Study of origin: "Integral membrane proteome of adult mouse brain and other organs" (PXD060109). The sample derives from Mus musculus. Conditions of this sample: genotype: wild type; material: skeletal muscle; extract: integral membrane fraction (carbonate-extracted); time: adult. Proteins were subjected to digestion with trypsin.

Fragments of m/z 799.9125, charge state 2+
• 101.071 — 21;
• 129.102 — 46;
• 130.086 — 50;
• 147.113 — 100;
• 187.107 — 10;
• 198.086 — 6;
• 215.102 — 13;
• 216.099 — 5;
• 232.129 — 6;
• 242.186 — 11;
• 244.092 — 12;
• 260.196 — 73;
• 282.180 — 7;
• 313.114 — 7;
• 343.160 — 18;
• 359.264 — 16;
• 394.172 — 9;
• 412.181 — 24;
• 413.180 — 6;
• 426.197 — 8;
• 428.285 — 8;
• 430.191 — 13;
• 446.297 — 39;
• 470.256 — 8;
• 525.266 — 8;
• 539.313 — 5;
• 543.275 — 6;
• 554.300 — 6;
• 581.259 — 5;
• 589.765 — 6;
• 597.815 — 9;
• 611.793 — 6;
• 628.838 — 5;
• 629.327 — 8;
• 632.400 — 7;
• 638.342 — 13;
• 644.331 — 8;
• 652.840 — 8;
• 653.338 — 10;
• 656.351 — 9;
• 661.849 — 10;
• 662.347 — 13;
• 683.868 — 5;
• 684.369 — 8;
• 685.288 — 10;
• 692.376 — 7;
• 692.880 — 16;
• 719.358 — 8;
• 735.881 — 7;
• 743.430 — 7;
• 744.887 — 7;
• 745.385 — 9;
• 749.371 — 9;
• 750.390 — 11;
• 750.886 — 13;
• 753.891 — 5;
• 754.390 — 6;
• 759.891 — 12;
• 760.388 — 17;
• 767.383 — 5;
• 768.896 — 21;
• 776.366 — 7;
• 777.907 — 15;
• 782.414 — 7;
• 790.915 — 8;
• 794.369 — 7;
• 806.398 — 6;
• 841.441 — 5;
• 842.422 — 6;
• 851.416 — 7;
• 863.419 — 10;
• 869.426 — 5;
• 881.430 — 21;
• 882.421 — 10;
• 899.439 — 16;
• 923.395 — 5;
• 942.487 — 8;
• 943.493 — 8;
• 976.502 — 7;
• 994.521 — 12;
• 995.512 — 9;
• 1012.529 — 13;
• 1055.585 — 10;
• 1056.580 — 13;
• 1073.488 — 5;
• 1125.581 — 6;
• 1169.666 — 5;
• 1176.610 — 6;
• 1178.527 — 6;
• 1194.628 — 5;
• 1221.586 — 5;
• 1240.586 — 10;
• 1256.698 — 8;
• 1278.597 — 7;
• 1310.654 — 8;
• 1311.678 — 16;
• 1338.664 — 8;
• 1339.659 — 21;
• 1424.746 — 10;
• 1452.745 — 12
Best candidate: VDQSILTGESVSVIK + an aluminium ion in place of three protons (+23.958 Da) (site open)
How sure: 90%
Assignments:
mz,ion
147.113,y1+
260.196,y2+
130.086,y1-NH3+
129.102,y1-H2O+
446.297,y4+
412.181,b4-H2O+
1339.659,b13+
101.071,Imm-Q
343.160,b3+
692.880,y13++
359.264,y3+
430.191,b4+
638.342,b6-H2O+
750.886,y14++ isotope
215.102,b2+
1452.745,b14+
244.092,internal DQ
750.390,y14++
242.186,y2-H2O+
187.107,a2+
1240.586,b12+
656.351,b6+
525.266,b5-H2O+
428.285,y4-H2O+
684.369,y13-H2O++ isotope
790.915,parent-H2O++
632.400,y6+
198.086,internal QS-H2O
543.275,b5+
842.422,y8+
683.868,y13-H2O++
628.838,y12++
767.383,y7-H2O+
216.099,internal QS